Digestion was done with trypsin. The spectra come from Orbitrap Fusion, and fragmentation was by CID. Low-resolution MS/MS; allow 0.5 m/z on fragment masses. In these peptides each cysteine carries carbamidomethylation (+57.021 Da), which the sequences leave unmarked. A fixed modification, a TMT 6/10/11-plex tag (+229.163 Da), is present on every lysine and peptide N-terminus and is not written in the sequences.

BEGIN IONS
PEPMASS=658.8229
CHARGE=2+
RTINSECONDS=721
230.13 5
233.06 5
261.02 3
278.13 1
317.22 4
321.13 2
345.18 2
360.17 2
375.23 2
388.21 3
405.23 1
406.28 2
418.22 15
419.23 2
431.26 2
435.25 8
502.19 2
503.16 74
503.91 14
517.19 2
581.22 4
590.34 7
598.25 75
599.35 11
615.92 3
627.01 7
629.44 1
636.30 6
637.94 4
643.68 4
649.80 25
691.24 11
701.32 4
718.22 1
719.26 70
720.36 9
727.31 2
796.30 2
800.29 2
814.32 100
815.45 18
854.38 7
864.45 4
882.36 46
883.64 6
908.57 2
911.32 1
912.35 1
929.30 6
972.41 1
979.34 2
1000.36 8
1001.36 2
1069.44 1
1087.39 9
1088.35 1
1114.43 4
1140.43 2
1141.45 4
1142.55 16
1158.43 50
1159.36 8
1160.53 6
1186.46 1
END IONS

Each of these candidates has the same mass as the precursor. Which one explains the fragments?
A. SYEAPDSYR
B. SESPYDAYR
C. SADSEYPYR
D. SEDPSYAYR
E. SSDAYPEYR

The answer is C.

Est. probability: 0.99
Labelled peaks: 317.22: b1 | 388.21: b2 | 418.22: y3-NH3 | 419.23: y3-NH3 M+1 | 435.25: y3 | 503.16: b3 | 581.22: y4-NH3 | 590.34: b4 | 598.25: y4 | 599.35: y4 M+1 | 649.80: precursor-H2O²⁺ | 691.24: a5 | 701.32: b5-H2O | 719.26: b5 | 720.36: b5 M+1 | 814.32: y6 | 815.45: y6 M+1 | 854.38: a6 | 864.45: b6-H2O | 882.36: b6 | 929.30: y7 | 1000.36: y8 | 1001.36: y8 M+1 | 1114.43: a8 | 1142.55: b8